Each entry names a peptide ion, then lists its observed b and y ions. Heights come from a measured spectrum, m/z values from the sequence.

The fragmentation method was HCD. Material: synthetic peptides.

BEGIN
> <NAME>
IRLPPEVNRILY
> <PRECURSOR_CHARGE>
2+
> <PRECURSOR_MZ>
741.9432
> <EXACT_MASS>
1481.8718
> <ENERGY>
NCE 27
Ion m/z | INTENSITY | label
182.081 | 62 | y1
270.192 | 535 | b2
295.165 | 130 | y2
383.277 | 464 | b3
460.272 | 51 | b8^2+
538.322 | 410 | b9^2+
550.809 | 624 | y9^2+
594.864 | 211 | b10^2+
651.406 | 967 | b11^2+
685.401 | 112 | y11^2+
706.425 | 425 | b6
777.462 | 449 | y6
805.493 | 81 | b7
919.536 | 62 | b8
1003.557 | 172 | y8
1100.610 | 1000 | y9
1213.694 | 667 | y10
END

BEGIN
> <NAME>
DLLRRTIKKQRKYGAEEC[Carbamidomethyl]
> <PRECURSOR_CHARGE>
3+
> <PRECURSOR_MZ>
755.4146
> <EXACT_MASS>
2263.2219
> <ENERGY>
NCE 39
Ion m/z | INTENSITY | label
179.048 | 1000 | y1
229.118 | 111 | b2
308.091 | 50 | y2
327.706 | 67 | b5^2+
378.230 | 40 | b6^2+
434.772 | 9 | b7^2+
437.134 | 8 | y3
498.303 | 41 | b4
498.819 | 45 | b8^2+
562.867 | 44 | b9^2+
654.405 | 14 | b5
704.947 | 75 | b11^2+
768.994 | 21 | b12^2+
856.351 | 17 | y7
868.536 | 29 | b7
979.076 | 16 | b16^2+
1140.510 | 22 | y9
1268.605 | 28 | y10
1509.784 | 13 | y12
END

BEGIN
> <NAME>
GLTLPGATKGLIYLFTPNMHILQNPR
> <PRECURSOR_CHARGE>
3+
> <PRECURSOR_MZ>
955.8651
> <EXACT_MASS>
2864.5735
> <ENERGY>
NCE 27
Ion m/z | INTENSITY | label
171.113 | 85 | b2
175.119 | 130 | y1
272.160 | 1000 | b3
385.245 | 188 | b4
386.215 | 126 | y3
439.254 | 174 | y7^2+
514.273 | 106 | y4
610.322 | 594 | y10^2+
627.357 | 356 | y5
643.379 | 81 | b13^2+
660.846 | 220 | y11^2+
734.380 | 92 | y12^2+
740.441 | 258 | y6
872.454 | 111 | y14^2+
877.500 | 176 | y7
928.996 | 106 | y15^2+
985.538 | 70 | y16^2+
995.048 | 68 | b19^2+
1008.541 | 59 | y8
1014.048 | 65 | y17^2+
1122.688 | 82 | b12
1128.620 | 96 | y19^2+
1219.636 | 714 | y10
1241.175 | 741 | y22^2+
1285.751 | 107 | b13
1320.684 | 280 | y11
1467.753 | 155 | y12
1646.952 | 74 | b16
END

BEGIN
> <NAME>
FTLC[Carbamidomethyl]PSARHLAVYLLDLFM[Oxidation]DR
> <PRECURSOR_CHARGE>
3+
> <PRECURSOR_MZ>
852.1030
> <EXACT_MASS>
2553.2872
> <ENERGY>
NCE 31
Ion m/z | INTENSITY | label
175.119 | 802 | y1
249.123 | 470 | b2
290.146 | 119 | y2
362.207 | 114 | b3
535.764 | 203 | b9^2+
584.250 | 176 | y4
592.306 | 163 | b10^2+
627.824 | 1000 | b11^2+
677.358 | 829 | b12^2+
697.334 | 310 | y5
758.890 | 164 | b13^2+
812.361 | 425 | y6
925.445 | 521 | y7
986.030 | 313 | b17^2+
1017.035 | 867 | y17^2+
1038.529 | 286 | y8
1070.520 | 135 | b9
1097.051 | 313 | y18^2+
1153.593 | 449 | y19^2+
1201.592 | 403 | y9
1371.698 | 170 | y11
END

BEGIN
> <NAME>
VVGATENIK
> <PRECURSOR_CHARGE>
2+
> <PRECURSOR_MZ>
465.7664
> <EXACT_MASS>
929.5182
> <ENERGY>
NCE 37
Ion m/z | INTENSITY | label
147.113 | 325 | y1
199.144 | 337 | b2
256.166 | 140 | b3
260.197 | 182 | y2
374.240 | 337 | y3
503.282 | 87 | y4
604.330 | 180 | y5
675.367 | 91 | y6
732.389 | 1000 | y7
784.420 | 106 | b8
831.457 | 152 | y8
END

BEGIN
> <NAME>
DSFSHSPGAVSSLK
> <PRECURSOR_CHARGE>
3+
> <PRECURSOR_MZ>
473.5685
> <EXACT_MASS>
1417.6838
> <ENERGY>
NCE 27
Ion m/z | INTENSITY | label
147.113 | 121 | y1
203.066 | 487 | b2
217.634 | 27 | y4^2+
260.197 | 72 | y2
267.168 | 128 | y5^2+
287.616 | 9 | b5^2+
302.687 | 16 | y6^2+
331.132 | 17 | b6^2+
347.229 | 117 | y3
350.135 | 10 | b3
379.724 | 297 | y8^2+
408.170 | 32 | b8^2+
423.240 | 47 | y9^2+
434.261 | 759 | y4
437.167 | 6 | b4
443.688 | 69 | b9^2+
491.769 | 380 | y10^2+
493.222 | 7 | b10^2+
533.329 | 338 | y5
535.285 | 539 | y11^2+
536.738 | 5 | b11^2+
574.226 | 30 | b5
604.366 | 119 | y6
608.820 | 1000 | y12^2+
652.336 | 148 | y13^2+
661.258 | 102 | b6
661.388 | 217 | y7
758.441 | 371 | y8
815.332 | 61 | b8
845.473 | 202 | y9
886.369 | 112 | b9
982.532 | 13 | y10
985.437 | 4 | b10
1069.564 | 4 | y11
1159.501 | 2 | b12
END

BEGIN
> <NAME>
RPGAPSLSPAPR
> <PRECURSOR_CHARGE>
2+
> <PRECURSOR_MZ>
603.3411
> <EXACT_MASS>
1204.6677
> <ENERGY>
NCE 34
Ion m/z | INTENSITY | label
175.119 | 401 | y1
254.161 | 36 | b2
272.172 | 178 | y2
343.209 | 25 | y3
382.220 | 72 | b4
383.714 | 39 | b8^2+
412.735 | 80 | y8^2+
440.262 | 167 | y4
448.253 | 26 | y9^2+
525.291 | 112 | y11^2+
527.294 | 103 | y5
679.389 | 30 | b7
727.410 | 28 | y7
766.421 | 447 | b8
824.462 | 392 | y8
895.500 | 46 | y9
934.510 | 667 | b10
952.521 | 273 | y10
1031.563 | 120 | b11
1049.574 | 1000 | y11
END

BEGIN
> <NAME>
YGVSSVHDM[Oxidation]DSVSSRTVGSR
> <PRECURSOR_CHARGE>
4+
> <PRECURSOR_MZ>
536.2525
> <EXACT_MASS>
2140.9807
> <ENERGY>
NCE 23
Ion m/z | INTENSITY | label
175.119 | 4 | y1
221.092 | 179 | b2
320.160 | 54 | b3
407.193 | 8 | b4
425.230 | 13 | y8^2+
471.553 | 6 | y13^3+
474.765 | 13 | y9^2+
496.711 | 4 | b9^2+
517.239 | 52 | y14^3+
518.281 | 36 | y10^2+
550.262 | 43 | y15^3+
554.224 | 6 | b10^2+
575.794 | 11 | y11^2+
579.272 | 105 | y16^3+
593.293 | 6 | b6
608.283 | 815 | y17^3+
608.612 | 648 | b17^3+
641.306 | 586 | y18^3+
649.312 | 8 | y12^2+
660.313 | 1000 | y19^3+
706.825 | 30 | y13^2+
775.355 | 32 | y14^2+
824.889 | 5 | y15^2+
868.405 | 9 | y16^2+
911.921 | 6 | y17^2+
912.415 | 6 | b17^2+
END

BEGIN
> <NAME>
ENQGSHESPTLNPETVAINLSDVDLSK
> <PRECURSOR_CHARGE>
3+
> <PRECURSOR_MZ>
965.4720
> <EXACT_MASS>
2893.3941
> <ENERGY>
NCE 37
Ion m/z | INTENSITY | label
147.113 | 221 | y1
234.145 | 531 | y2
244.093 | 104 | b2
347.229 | 420 | y3
462.256 | 599 | y4
534.223 | 111 | b10^2+
561.324 | 446 | y5
590.765 | 55 | b11^2+
647.787 | 132 | b12^2+
653.264 | 306 | b6
676.351 | 270 | y6
696.313 | 64 | b13^2+
763.383 | 637 | y7
782.306 | 580 | b7
811.358 | 74 | b15^2+
869.338 | 794 | b8
876.467 | 307 | y8
990.510 | 685 | y9
1067.439 | 302 | b10
1103.594 | 477 | y10
1167.546 | 45 | b22^2+
1174.631 | 582 | y11
1180.523 | 438 | b11
1273.700 | 135 | y12
1294.566 | 1000 | b12
1374.747 | 142 | y13
1600.843 | 93 | y15
END

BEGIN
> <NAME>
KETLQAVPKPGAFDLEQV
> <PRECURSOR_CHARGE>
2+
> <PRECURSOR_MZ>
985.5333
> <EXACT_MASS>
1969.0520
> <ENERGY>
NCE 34
Ion m/z | INTENSITY | label
118.086 | 45 | y1
246.145 | 191 | y2
258.145 | 286 | b2
359.193 | 152 | b3
375.187 | 42 | y3
472.277 | 208 | b4
498.298 | 43 | b9^2+
600.335 | 168 | b5
671.372 | 308 | b6
741.901 | 239 | b14^2+
770.441 | 1000 | b7
798.443 | 115 | b15^2+
862.965 | 105 | b16^2+
926.994 | 83 | b17^2+
975.478 | 640 | y9
995.588 | 69 | b9
1103.573 | 71 | y10
1200.626 | 598 | y11
1299.694 | 62 | y12
1370.731 | 75 | y13
1482.795 | 46 | b14
END

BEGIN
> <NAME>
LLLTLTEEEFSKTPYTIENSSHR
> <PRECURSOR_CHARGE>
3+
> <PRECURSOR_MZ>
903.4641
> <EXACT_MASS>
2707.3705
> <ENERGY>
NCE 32
Ion m/z | INTENSITY | label
175.119 | 203 | y1
227.175 | 947 | b2
312.178 | 39 | y2
340.259 | 170 | b3
441.307 | 160 | b4
472.233 | 41 | y8^2+
486.242 | 46 | y4
600.285 | 183 | y5
602.291 | 202 | y10^2+
729.327 | 312 | y6
760.379 | 95 | y13^2+
833.913 | 68 | y14^2+
842.411 | 161 | y7
898.434 | 59 | y15^2+
943.459 | 269 | y8
962.955 | 86 | y16^2+
1027.477 | 132 | y17^2+
1078.000 | 353 | y18^2+
1106.522 | 120 | y9
1134.543 | 247 | y19^2+
1155.591 | 119 | b20^2+
1185.066 | 382 | y20^2+
1203.575 | 1000 | y10
1241.608 | 211 | y21^2+
1304.623 | 389 | y11
1432.718 | 93 | y12
1505.810 | 57 | b13
1519.750 | 95 | y13
1666.818 | 116 | y14
END

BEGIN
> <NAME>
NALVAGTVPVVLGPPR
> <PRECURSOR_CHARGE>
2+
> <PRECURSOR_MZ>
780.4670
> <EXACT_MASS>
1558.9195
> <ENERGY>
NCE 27
Ion m/z | INTENSITY | label
175.119 | 8 | y1
186.087 | 183 | b2
299.171 | 885 | b3
369.224 | 59 | y3
398.240 | 351 | b4
417.763 | 13 | y8^2+
426.246 | 127 | y4
469.277 | 117 | b5
526.298 | 37 | b6
539.330 | 70 | y5
546.332 | 3 | y11^2+
581.851 | 4 | y12^2+
627.346 | 60 | b7
631.385 | 4 | y13^2+
638.398 | 32 | y6
687.927 | 8 | y14^2+
726.414 | 41 | b8
737.467 | 13 | y7
834.520 | 1000 | y8
933.588 | 184 | y9
1021.604 | 4 | b11
1034.636 | 145 | y10
1091.657 | 608 | y11
1162.694 | 799 | y12
1261.763 | 323 | y13
1374.847 | 17 | y14
END